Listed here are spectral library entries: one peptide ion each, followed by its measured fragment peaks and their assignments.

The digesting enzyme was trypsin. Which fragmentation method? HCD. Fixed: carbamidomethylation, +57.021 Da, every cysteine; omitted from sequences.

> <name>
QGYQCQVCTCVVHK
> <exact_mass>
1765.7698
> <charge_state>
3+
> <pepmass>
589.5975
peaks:
[156.0766,61]|[168.0767,69] [b2-H2O]|[178.0642,85]|[183.1129,62]|[186.0866,57] [b2]|
[227.7295,72]|[227.7452,712]|[232.1113,59]|[237.1342,71] [internal-VH]|[266.1606,156] [y2-H2O]|
[272.0698,93]|[284.1714,308] [y2]|[289.0962,143] [internal-QC]|[292.1290,78] [internal-YQ]|[304.1288,114]|
[332.1237,111] [b3-NH3]|[349.1504,180] [b3]|[383.2398,117] [y3]|[400.1283,55]|[452.2112,120] [y7 2+]|
[459.1982,130] [b4-H2O]|[460.1800,111] [b4-NH3]|[477.2082,122] [b4]|[501.7475,93] [y8 2+]|[521.1847,53] [internal-VCTC]|
[527.9032,64] [y12 3+]|[565.7742,75] [y9 2+]|[578.2477,79]|[583.5928,767] [prec-H2O 3+]|[583.9254,999] [prec-NH3 3+]|
[620.2123,54] [b5-NH3]|[642.3377,102] [y5]|[645.7905,238] [y10 2+]|[654.2671,70]|[701.3060,61] [y11-NH3 2+]|
[743.3860,188] [y6]|[747.2867,89] [b6-H2O]|[765.2974,93] [b6]|[903.4161,409] [y7]|[1002.4865,91] [y8]
Confidence: 99%